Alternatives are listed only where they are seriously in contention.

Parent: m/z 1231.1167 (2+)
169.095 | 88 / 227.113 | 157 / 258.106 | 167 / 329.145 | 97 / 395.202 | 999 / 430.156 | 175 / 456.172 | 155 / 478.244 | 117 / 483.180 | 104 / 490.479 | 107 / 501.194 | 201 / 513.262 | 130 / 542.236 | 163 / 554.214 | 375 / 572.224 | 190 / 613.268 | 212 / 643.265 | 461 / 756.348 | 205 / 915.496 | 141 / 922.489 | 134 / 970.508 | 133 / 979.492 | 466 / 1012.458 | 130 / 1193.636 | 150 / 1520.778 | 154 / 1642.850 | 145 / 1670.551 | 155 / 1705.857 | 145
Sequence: AGDADAAALANAQQLTGPIVAM(+15.99)PAAH
Probability correct: 0.99
Precursor mass error: +4.9 ppm
Bonds covered: 14 of 25
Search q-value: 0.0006
Species: Phaeocystis antarctica
Neutral mass: 2460.219 Da
Peptide ends: one end was not made by the enzyme
Peaks accounted for:
ion	m/z
internal PA	169.10
y2	227.11
internal ADA	258.11
internal ADAA	329.15
y4	395.20
b5	430.16
b6-H2O	483.18
b6	501.19
y5	542.24
b7-H2O	554.21
b7	572.22
y6	613.27
b8	643.27
b9	756.35
y10-CH4SO	915.50
y9	922.49
y10	979.49
b12	1012.46
y12	1193.64
y15	1520.78
y17	1705.86

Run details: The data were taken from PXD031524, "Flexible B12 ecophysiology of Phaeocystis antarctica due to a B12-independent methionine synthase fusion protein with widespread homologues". The biological source of the sample is Phaeocystis antarctica. enzyme=trypsin. The data come from Q Exactive.